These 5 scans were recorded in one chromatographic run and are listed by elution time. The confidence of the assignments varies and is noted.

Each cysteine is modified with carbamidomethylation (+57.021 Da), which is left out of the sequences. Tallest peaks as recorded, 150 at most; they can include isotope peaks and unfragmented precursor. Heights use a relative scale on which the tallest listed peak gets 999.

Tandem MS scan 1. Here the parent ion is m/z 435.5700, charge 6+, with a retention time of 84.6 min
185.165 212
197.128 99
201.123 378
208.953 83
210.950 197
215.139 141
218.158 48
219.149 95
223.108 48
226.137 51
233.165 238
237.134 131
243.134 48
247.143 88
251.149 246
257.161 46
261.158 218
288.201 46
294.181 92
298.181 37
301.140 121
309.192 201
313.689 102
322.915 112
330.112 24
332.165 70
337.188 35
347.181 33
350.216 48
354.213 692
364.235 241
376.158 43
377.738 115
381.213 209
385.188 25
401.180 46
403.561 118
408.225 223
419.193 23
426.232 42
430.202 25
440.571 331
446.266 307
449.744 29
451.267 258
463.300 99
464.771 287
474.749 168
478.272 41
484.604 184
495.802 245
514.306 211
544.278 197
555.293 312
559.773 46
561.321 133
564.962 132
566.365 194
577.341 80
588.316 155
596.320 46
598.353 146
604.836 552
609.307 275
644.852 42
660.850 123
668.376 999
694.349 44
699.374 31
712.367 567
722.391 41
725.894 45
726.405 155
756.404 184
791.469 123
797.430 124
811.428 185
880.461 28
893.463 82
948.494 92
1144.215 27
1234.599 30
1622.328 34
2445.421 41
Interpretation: AGKPVICATQMLESMVHKPRPTR via the M+1 peak
Confidence: confident
Not ruled out: none in contention
PTMs: only the fixed ones | Formula: C111H191N35O31S3 | Intensity explained: 23% | Cleavages seen: 12 of 22 | Organism: Caenorhabditis elegans | Stretches of unproven order: A1-K3, V5-I6, C7-A8, Q10-M11, L12-E13, P19-R23
Labelled peaks:
- b3, 257.161
- y5(2+), 313.689
- b4-NH3, 337.188
- b4, 354.213
- y6(2+), 377.738
- y10(3+), 403.561
- y7(2+), 446.266
- b9(2+), 449.744
- y8(2+), 495.802
- y9(2+), 561.321
- b6, 566.365
- y10-NH3(2+), 596.320
- y10(2+), 604.836
- y11-NH3(2+), 660.850
- y12(2+), 725.894
- b8, 797.430

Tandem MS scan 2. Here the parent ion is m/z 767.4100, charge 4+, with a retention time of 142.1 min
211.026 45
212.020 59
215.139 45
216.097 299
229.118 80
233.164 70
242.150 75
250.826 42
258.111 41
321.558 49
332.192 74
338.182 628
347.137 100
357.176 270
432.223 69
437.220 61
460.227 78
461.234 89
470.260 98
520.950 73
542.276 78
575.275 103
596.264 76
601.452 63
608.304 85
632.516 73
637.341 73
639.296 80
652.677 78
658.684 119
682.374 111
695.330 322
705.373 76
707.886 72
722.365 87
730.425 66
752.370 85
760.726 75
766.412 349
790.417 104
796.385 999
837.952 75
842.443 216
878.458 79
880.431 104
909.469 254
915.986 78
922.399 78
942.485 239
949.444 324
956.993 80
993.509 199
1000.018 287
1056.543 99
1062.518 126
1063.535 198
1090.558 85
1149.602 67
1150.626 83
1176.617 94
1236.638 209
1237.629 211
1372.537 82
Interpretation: GISFHPTRPWVLTSLHSGVIQLWDYR via the M+1 peak
Confidence: fairly confident
Not ruled out: none in contention
PTMs: none | Formula: C144H213N39O36 | Intensity explained: 22% | Cleavages seen: 10 of 25 | Organism: Caenorhabditis elegans | Stretches of unproven order: G1-H5, P6-P9, W10-S14, L15-H16, V19-I20, W23-D24, Y25-R26
Labelled peaks:
- y2, 338.182
- b5, 542.276
- y4, 639.296
- b18(3+), 658.684
- b7-H2O, 722.365
- y5, 752.370
- b14(2+), 790.417
- b15-H2O(2+), 837.952
- b8-H2O, 878.458
- y6, 880.431
- b9, 993.509
- y9, 1149.602
- y10, 1236.638

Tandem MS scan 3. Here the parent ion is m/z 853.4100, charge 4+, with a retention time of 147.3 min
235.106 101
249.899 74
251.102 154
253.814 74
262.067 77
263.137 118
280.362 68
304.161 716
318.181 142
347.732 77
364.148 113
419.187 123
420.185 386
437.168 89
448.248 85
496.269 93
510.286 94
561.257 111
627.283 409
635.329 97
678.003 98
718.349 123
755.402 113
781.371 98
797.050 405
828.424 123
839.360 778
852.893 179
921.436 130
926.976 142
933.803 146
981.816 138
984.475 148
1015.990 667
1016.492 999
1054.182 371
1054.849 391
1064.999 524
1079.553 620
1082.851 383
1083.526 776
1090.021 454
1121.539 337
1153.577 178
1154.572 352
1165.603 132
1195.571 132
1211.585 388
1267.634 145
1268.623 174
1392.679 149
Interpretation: YSTDFYVLDKFPLSVRPFYTMPDAHDER via the M+1 peak
Confidence: fairly confident
Not ruled out: none in contention
PTMs: none | Formula: C158H225N37O46S | Intensity explained: 45% | Cleavages seen: 10 of 27 | Organism: Caenorhabditis elegans | Stretches of unproven order: T3-D4, F5-V7, L8-D9, K10-F11, P12-M21, P22-D23, A24-H25, E27-R28
Labelled peaks:
- b2, 251.102
- y2, 304.161
- internal TDF, 364.148
- y3, 419.187
- y7(2+), 420.185
- y5, 627.283
- y7, 839.360
- y24(3+), 981.816
- y17(2+), 1015.990
- y17(2+) M+1, 1016.492
- b18-H2O(2+), 1079.553
- y27(3+), 1082.851
- y19(2+), 1153.577
- y21(2+), 1267.634

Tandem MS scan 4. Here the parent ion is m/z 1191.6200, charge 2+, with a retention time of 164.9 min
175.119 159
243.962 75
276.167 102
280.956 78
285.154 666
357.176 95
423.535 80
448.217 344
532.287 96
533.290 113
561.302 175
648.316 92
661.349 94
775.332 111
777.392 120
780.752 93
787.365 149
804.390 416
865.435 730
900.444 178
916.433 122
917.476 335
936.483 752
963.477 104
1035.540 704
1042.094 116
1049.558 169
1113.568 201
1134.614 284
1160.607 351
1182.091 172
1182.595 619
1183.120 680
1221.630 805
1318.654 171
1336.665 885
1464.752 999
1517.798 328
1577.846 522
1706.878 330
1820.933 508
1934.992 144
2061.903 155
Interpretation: GVQYLNEIKDSVVAGFQWATR via the M+1 peak
Confidence: confident
Not ruled out: none in contention
PTMs: none | Formula: C108H165N29O32 | Intensity explained: 79% | Cleavages seen: 16 of 20 | Organism: Caenorhabditis elegans | Stretches of unproven order: G1-Q3, G15-F16, W18-A19
Labelled peaks:
- y1, 175.119
- y2, 276.167
- b3, 285.154
- internal LNE, 357.176
- b4, 448.217
- y4, 533.290
- b5, 561.302
- y5, 661.349
- b7-NH3, 787.365
- b7, 804.390
- y7, 865.435
- b8-NH3, 900.444
- b8, 917.476
- y8, 936.483
- y9, 1035.540
- y10, 1134.614
- b10, 1160.607
- precursor-H2O(2+), 1182.091
- precursor-NH3(2+), 1182.595
- y11, 1221.630
- y12-H2O, 1318.654
- y12, 1336.665
- y13, 1464.752
- y14, 1577.846
- y15, 1706.878
- y16, 1820.933

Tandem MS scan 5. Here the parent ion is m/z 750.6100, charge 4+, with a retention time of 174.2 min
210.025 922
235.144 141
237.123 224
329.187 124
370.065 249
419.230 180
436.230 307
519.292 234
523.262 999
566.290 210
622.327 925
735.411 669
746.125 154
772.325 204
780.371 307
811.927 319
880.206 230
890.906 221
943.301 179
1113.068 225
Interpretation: ITAFVPNDGCLNFVEENDEVLVSGFGR via the M+1 peak
Confidence: doubtful
Not ruled out: ITAFVPNDGCLN(+0.98)FVEENDEVLVSGFGR - doubtful; ITAFVPNDGCLNFVEEN(+0.98)DEVLVSGFGR - doubtful; ITAFVPN(+0.98)DGCLNFVEENDEVLVSGFGR - doubtful
The 1 Da shift has two readings: isotope or deamidation.
Labelled peaks (first sequence):
- internal TAFV, 419.230
- y4, 436.230
- y5, 523.262
- y6, 622.327
- y7, 735.411

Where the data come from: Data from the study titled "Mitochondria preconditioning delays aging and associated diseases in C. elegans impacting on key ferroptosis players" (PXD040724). The origin of the sample is Caenorhabditis elegans. Conditions of this sample: material: whole worms; extract: tryptic digest of worm lysate. Protein digestion was performed with trypsin. Recorded on Q Exactive.